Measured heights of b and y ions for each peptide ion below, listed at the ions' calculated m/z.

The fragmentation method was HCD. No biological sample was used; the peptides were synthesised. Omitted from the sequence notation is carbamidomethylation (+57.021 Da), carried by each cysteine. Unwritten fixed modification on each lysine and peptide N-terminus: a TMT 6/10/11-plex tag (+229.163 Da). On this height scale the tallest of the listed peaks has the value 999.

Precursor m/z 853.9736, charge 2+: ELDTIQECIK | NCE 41
359.213	629	b(1)
376.276	549	y(1)
472.297	230	b(2)
489.360	180	y(2)
587.324	999	b(3)
649.390	310	y(3)
688.371	529	b(4)
778.433	180	y(4)
801.456	260	b(5)
906.492	190	y(5)
929.514	220	b(6)
1019.576	80	y(6)
1058.557	160	b(7)
1120.623	130	y(7)
1218.587	80	b(8)
1235.650	50	y(8)
1331.671	20	b(9)
1348.734	40	y(9)

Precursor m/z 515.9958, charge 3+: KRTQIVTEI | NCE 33
132.102	290	y(1)
261.145	40	y(2)
362.192	40	y(3)
486.821	90	b(4)(2+)
543.363	240	b(5)(2+)
592.898	549	b(6)(2+)
643.421	579	b(7)(2+)
707.943	999	b(8)(2+)

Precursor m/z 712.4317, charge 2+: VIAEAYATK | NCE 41
329.239	999	b(1)
376.276	320	y(1)
442.323	490	b(2)
477.323	300	y(2)
513.360	330	b(3)
548.361	260	y(3)
642.402	509	b(4)
711.424	170	y(4)
713.440	360	b(5)
782.461	140	y(5)
876.503	140	b(6)
911.504	60	y(6)
947.540	70	b(7)
982.541	90	y(7)
1048.588	10	b(8)
1095.625	60	y(8)

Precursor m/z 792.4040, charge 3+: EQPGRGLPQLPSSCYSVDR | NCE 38
175.119	999	y(1)
290.146	70	y(2)
359.213	340	b(1)
399.227	120	b(5)(2+)
427.738	50	b(6)(2+)
476.246	40	y(4)
484.280	140	b(7)(2+)
487.271	330	b(2)
532.806	90	b(8)(2+)
535.732	150	y(9)(2+)
596.835	709	b(9)(2+)
653.377	490	b(10)(2+)
745.420	100	b(12)(2+)
788.936	110	b(13)(2+)
868.951	120	b(14)(2+)
886.372	110	y(7)
944.970	160	y(17)(2+)
967.552	90	b(7)
973.404	130	y(8)
993.999	90	b(16)(2+)
1009.000	110	y(18)(2+)
1070.457	689	y(9)
1101.047	210	b(18)(2+)
1183.541	70	y(10)
1192.664	70	b(9)
1305.748	50	b(10)
1408.653	110	y(12)

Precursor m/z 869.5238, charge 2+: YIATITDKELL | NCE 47
393.234	999	b(1)
506.318	390	b(2)
577.355	310	b(3)
678.402	200	b(4)
731.486	90	y(4)
747.434	10	b(9)(2+)
791.486	40	b(5)
846.513	20	y(5)
947.561	30	y(6)
1007.561	40	b(7)

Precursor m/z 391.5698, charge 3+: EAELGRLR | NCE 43
175.119	609	y(1)
222.656	10	y(3)(2+)
251.166	40	y(4)(2+)
288.203	210	y(2)
307.708	150	y(5)(2+)
359.213	999	b(1)
372.230	20	y(6)(2+)
407.748	70	y(7)(2+)
430.250	659	b(2)
501.326	40	y(4)
559.292	290	b(3)
614.410	30	y(5)
672.377	20	b(4)
729.398	20	b(5)
743.452	10	y(6)
814.489	20	y(7)

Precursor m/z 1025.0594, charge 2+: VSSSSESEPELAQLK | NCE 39
329.239	739	b(1)
376.276	999	y(1)
416.271	390	b(2)
489.360	619	y(2)
503.303	270	b(3)
514.321	10	y(7)(2+)
590.335	260	b(4)
617.418	410	y(3)
677.367	230	b(5)
688.456	400	y(4)
801.540	240	y(5)
806.409	430	b(6)
893.441	320	b(7)
930.582	30	y(6)
1022.484	629	b(8)
1027.635	539	y(7)
1119.537	40	b(9)
1156.677	50	y(8)
1243.710	80	y(9)
1248.579	180	b(10)
1361.663	90	b(11)
1372.752	20	y(10)
1432.700	40	b(12)
1459.784	20	y(11)
1560.759	30	b(13)

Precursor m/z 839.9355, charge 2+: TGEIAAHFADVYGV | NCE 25
338.171	50	y(3)
455.253	150	b(7)(2+)
517.282	30	b(3)
528.787	150	b(8)(2+)
564.306	160	b(9)(2+)
621.819	999	b(10)(2+)
623.304	10	y(6)
630.366	30	b(4)
671.354	849	b(11)(2+)
701.403	70	b(5)
752.885	410	b(12)(2+)
770.372	30	y(7)
772.440	120	b(6)
781.396	190	b(13)(2+)
907.431	40	y(8)
909.499	90	b(7)
1056.568	40	b(8)
1127.605	20	b(9)
1242.632	30	b(10)

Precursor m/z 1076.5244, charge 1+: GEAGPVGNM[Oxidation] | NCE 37
166.053	40	y(1)
280.096	20	y(2)
287.192	150	b(1)
337.118	30	y(3)
416.234	839	b(2)
487.271	639	b(3)
533.239	50	y(5)
544.293	999	b(4)
590.260	30	y(6)
641.346	310	b(5)
740.414	450	b(6)
797.435	290	b(7)
911.478	250	b(8)

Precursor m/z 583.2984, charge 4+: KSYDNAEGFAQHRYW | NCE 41
205.097	60	y(1)
294.218	40	b(1)(2+)
331.164	50	y(4)(2+)
337.734	80	b(2)(2+)
368.160	20	y(2)
419.265	120	b(3)(2+)
430.712	20	y(6)(2+)
476.779	959	b(4)(2+)
524.262	130	y(3)
533.800	999	b(5)(2+)
569.319	490	b(6)(2+)
587.428	20	b(1)
633.840	310	b(7)(2+)
661.320	250	y(4)
662.351	619	b(8)(2+)
735.885	60	b(9)(2+)
771.404	30	b(10)(2+)
789.379	140	y(5)
860.416	150	y(6)
952.550	20	b(4)
1007.485	30	y(7)
1064.506	50	y(8)
1193.549	10	y(9)

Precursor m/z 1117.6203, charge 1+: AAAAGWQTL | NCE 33
132.102	20	y(1)
301.207	350	b(1)
361.208	30	y(3)
372.244	599	b(2)
443.282	939	b(3)
514.319	789	b(4)
571.340	999	b(5)
675.346	10	y(6)
746.383	10	y(7)
757.419	549	b(6)
817.420	10	y(8)
885.478	629	b(7)
986.526	210	b(8)